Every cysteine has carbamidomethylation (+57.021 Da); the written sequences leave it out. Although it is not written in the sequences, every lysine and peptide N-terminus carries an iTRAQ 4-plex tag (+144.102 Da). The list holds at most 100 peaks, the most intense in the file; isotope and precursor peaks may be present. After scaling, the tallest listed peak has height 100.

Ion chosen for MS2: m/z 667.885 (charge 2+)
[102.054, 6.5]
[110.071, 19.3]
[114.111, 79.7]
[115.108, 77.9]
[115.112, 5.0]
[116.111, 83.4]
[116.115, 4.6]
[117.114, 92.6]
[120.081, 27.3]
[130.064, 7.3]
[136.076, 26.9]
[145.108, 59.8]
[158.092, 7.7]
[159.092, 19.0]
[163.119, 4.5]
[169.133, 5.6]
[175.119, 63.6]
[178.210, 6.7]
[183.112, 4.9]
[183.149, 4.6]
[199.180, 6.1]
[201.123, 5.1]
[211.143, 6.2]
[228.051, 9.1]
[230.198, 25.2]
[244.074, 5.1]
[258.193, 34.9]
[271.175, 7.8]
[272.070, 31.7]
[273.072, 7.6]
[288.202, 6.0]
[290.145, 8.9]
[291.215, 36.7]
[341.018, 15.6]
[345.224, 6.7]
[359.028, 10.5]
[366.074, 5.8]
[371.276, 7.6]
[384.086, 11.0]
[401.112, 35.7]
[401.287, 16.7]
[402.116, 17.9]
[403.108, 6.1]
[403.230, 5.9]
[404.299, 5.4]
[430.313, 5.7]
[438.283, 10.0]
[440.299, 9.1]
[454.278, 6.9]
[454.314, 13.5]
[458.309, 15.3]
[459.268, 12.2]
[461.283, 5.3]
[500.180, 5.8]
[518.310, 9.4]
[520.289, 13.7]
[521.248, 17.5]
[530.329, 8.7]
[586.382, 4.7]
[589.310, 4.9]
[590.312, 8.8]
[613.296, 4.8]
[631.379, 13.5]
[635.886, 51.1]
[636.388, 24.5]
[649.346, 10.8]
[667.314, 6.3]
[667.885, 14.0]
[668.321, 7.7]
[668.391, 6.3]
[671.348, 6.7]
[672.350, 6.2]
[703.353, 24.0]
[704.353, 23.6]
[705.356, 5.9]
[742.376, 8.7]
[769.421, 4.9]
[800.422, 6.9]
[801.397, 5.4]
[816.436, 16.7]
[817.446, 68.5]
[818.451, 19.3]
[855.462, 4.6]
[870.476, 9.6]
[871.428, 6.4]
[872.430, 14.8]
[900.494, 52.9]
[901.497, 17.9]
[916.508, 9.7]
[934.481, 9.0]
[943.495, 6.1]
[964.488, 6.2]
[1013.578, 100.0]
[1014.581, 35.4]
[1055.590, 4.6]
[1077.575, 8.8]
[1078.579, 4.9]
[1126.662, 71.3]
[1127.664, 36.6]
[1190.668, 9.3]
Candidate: ILM(ox)WTELIR (confidence 99%)
PTMs: oxidation on M3; Calculated monoisotopic mass: 1333.7550 Da; Share of listed intensity explained: 58%; Bond coverage: 8 of 8; Taxon: Mus musculus; Neutral mass: 1333.755 Da; Stretches of unproven order: none
Marked peaks:
102.054,immonium E
114.111,reporter
115.108,reporter
115.112,reporter
116.111,reporter
116.115,reporter
117.114,reporter
145.108,cleaved tag
158.092,y1-NH3+
159.092,immonium W
175.119,y1+
230.198,a1+
258.193,b1+
271.175,y2-NH3+
288.202,y2+
371.276,b2+
401.287,y3+
454.314,b3-CH4SO+
518.310,b3+
530.329,y4+
631.379,y5+
635.886,parent-CH4SO++
636.388,parent-CH4SO++ 13C
667.885,parent++
668.391,parent++ 13C
800.422,y6-NH3+
817.446,y6+
818.451,y6+ 13C
900.494,y7-CH4SO+
901.497,y7-CH4SO+ 13C
934.481,b6+
964.488,y7+
1013.578,y8-CH4SO+
1014.581,y8-CH4SO+ 13C
1077.575,y8+
1078.579,y8+ 13C

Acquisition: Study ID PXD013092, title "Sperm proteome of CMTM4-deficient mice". Sample from Mus musculus. The sample: material: sperm; itraq mix: Cmtm4 knockout and wild type. Proteolytic enzyme: trypsin. Mass spectrometer: Q Exactive.